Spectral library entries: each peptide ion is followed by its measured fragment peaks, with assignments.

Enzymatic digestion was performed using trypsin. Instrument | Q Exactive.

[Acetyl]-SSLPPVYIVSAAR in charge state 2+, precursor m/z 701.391
[
120.081[0.10],
127.039[0.08],
129.102[0.04],
136.076[0.09] = imm. Y,
138.091[0.06],
164.107[0.04],
169.050[0.04],
169.134[0.22] = PV-28 internal,
173.128[0.07] = SL-28 internal,
175.119[0.13] = y1,
181.061[0.12],
183.149[0.04],
187.057[0.05],
190.122[0.05],
195.113[0.17] = PP internal,
197.129[0.18] = PV internal,
199.071[0.25] = b2-18,
201.123[0.05] = SL internal,
217.082[0.07] = b2,
228.134[0.07],
229.115[0.05],
229.156[0.05],
242.152[0.04],
266.150[0.06],
284.160[0.11],
294.180[0.16] = PPV internal,
302.099[0.06],
302.171[0.08] = a3,
312.155[0.14] = b3-18,
312.692[0.06],
317.193[0.06] = y3,
325.699[0.07],
329.701[0.04],
330.163[0.05] = b3,
338.707[0.05],
343.161[0.06],
360.190[0.11] = PVY internal,
381.234[0.05],
394.243[0.07],
399.150[0.04],
404.224[0.11] = y4,
407.249[0.08],
428.259[0.05],
429.253[0.06],
445.287[0.04],
449.776[0.04],
456.238[0.04],
457.241[0.13] = PPVY internal,
473.280[0.06],
488.286[0.10] = y9^2,
503.294[0.18] = y5,
536.811[0.45] = y10^2,
542.336[0.06],
570.331[0.10] = PPVYI internal,
616.379[0.19] = y6,
646.394[0.05],
669.402[0.06],
682.438[0.05],
683.432[0.06],
779.440[0.45] = y7,
878.508[0.15] = y8,
975.561[0.49] = y9,
1055.596[0.08] = y10-17,
1072.614[1.00] = y10
]
Reliability: 99%

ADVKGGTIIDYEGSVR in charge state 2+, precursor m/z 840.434
[
120.081[0.02],
129.066[0.02],
129.102[1.00],
136.076[0.05] = imm. Y,
141.066[0.02],
141.102[0.04],
147.113[0.02],
158.093[0.02] = y1-17,
159.077[0.03] = a2,
169.097[0.03] = SV-18 internal,
175.119[0.11] = y1,
183.150[0.03],
186.123[0.03] = KG internal,
187.072[0.06] = b2,
187.108[0.02] = SV internal,
199.108[0.02],
214.119[0.02],
215.139[0.06] = TI internal,
226.118[0.02],
227.102[0.03],
228.171[0.13] = VK internal,
229.100[0.02],
240.133[0.03],
243.136[0.04],
244.093[0.02],
248.160[0.03],
257.161[0.02] = y2-17,
258.145[0.02] = a3,
283.177[0.02],
286.140[0.03] = b3,
297.155[0.04],
311.170[0.03],
325.188[0.02],
326.182[0.04],
329.182[0.03] = GGTI internal,
344.194[0.03] = y3-17,
354.178[0.02],
372.191[0.02],
401.216[0.02] = y4-17,
412.185[0.02],
418.240[0.17] = y4,
439.266[0.03],
453.245[0.03] = b5-18,
457.277[0.03],
471.255[0.04] = b5,
476.254[0.09],
528.276[0.02] = b6,
547.282[0.04] = y5,
629.326[0.02] = b7,
661.370[0.03],
688.862[0.03] = y13-18^2,
697.867[0.12] = y13^2,
710.346[0.38] = y6,
747.402[0.04] = y14^2,
825.373[0.16] = y7,
938.458[0.21] = y8,
962.458[0.02],
963.484[0.02],
1051.541[0.13] = y9,
1152.585[0.07] = y10,
1209.611[0.13] = y11,
1248.625[0.06] = y12-18,
1266.633[0.57] = y12,
1394.725[0.05] = y13
]
Reliability: 99%

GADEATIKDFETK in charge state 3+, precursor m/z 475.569
[
120.066[0.04],
120.081[0.21] = imm. F,
129.066[0.28] = b2,
129.102[1.00] = y1-18,
130.050[0.05],
130.086[0.21] = y1-17,
136.076[0.21],
141.066[0.09],
143.118[0.17],
147.113[0.27] = y1,
155.081[0.05],
156.077[0.05],
157.134[0.10],
159.077[0.12],
166.061[0.06],
171.113[0.05],
173.092[0.10],
175.119[0.06],
181.061[0.14],
185.128[0.05],
187.071[0.14],
187.144[0.13],
195.113[0.04],
199.072[0.08],
201.123[0.08],
217.082[0.39],
223.107[0.06],
223.155[0.07],
226.118[0.07],
230.150[0.12] = y2-18,
234.124[0.04],
235.105[0.05],
240.134[0.06],
242.187[0.06],
244.093[0.07] = b3,
244.130[0.09],
245.077[0.52],
247.107[0.17],
248.160[0.48] = y2,
251.150[0.12],
263.102[0.06],
284.123[0.05],
301.187[0.05],
316.113[0.16] = ADE internal,
359.193[0.07] = y3-18,
392.143[0.05] = DFE internal,
399.151[0.16],
414.272[0.06] = ATIK internal,
417.163[0.09] = DEAT internal,
426.713[0.07],
460.182[0.06],
483.254[0.05],
520.239[0.09] = KDFE internal,
524.271[0.17] = y4,
586.322[0.05],
603.276[0.05],
621.288[0.07] = y5-18,
639.298[0.21] = y5,
699.408[0.07],
721.902[0.04],
749.383[0.06] = y6-18,
767.392[0.26] = y6,
880.478[0.11] = y7,
981.521[0.07] = y8
]
Reliability: 99%

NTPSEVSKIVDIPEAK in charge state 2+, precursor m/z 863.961
[
120.081[0.09],
129.102[0.27] = y1-18,
130.086[0.07] = y1-17,
143.082[0.13],
147.113[0.18] = y1,
171.076[0.20],
183.149[0.07],
185.092[0.12],
186.087[0.10],
187.071[0.08],
188.102[0.30] = a2,
199.108[0.07],
215.103[0.07],
216.098[0.19] = b2,
218.150[0.50] = y2,
226.155[0.07],
227.102[0.18],
243.109[0.08],
244.093[0.10],
244.165[0.49],
247.144[0.08],
261.119[0.14],
296.123[0.20] = b3-17,
298.139[0.22] = PEA internal,
301.114[0.27],
314.134[0.28] = PSE internal,
329.182[0.07] = y3-18,
362.171[0.09],
372.148[0.11],
385.208[0.09],
413.202[0.22] = PSEV internal,
416.140[0.15],
444.245[0.83] = y4,
452.142[0.08],
454.302[0.10],
469.162[0.12],
487.172[0.14],
500.233[0.07] = PSEVS internal,
511.324[0.18],
541.227[0.12],
557.330[0.33] = y5,
558.250[0.08],
612.371[0.11],
616.348[0.07],
624.369[0.19],
628.326[0.12] = PSEVSK internal,
652.366[0.19],
656.395[0.14],
672.357[0.10] = y6,
699.404[0.18],
723.408[0.09],
741.412[0.07],
756.419[0.27] = y14^2,
771.422[0.13] = y7,
840.474[0.09],
884.509[0.17] = y8,
895.524[1.00],
955.508[0.17],
994.594[0.20] = y9-18,
1068.587[0.16],
1099.633[0.22] = y10,
1141.661[0.33],
1198.707[0.07] = y11,
1511.831[0.10] = y14
]
Reliability: 99%

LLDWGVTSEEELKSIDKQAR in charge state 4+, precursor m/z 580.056
[
120.081[0.29],
129.102[0.79],
130.065[0.29],
132.081[0.21],
136.076[0.17],
143.045[0.17],
157.097[0.13],
157.133[0.13],
159.091[0.46] = imm. W,
170.060[0.09],
171.077[0.11],
171.149[0.17],
173.128[0.12],
175.119[0.25] = y1,
183.113[0.10],
183.149[0.09],
187.087[0.13],
187.108[0.08],
187.144[0.26],
189.087[0.12],
199.071[0.11],
199.181[0.79] = a2,
201.088[0.09],
201.123[0.22],
215.139[0.21],
217.082[0.17],
227.175[0.23] = b2,
229.120[0.14],
241.081[0.10],
242.077[0.20],
242.186[0.08],
243.134[0.14],
244.108[0.13],
259.091[0.14],
274.119[0.57],
276.167[0.34],
284.101[0.12],
300.156[0.09],
302.114[0.26],
312.155[0.10],
336.118[0.08],
342.203[0.14] = b3,
359.134[0.29] = DWG internal,
374.215[0.14] = y3,
502.310[0.56] = y4,
531.305[0.17],
617.339[0.22] = y5,
630.374[0.16],
658.863[0.12] = y11^2,
723.371[0.10],
730.425[0.15] = y6,
737.431[0.22],
751.378[0.08],
756.425[0.37],
759.415[0.15],
766.901[0.18] = y13^2,
782.947[0.13],
817.443[1.00],
817.925[0.31],
830.452[0.23],
895.467[0.24] = y16^2,
945.546[0.37] = y8,
1058.630[0.17] = y9,
1059.617[0.08]
]
Reliability: 99%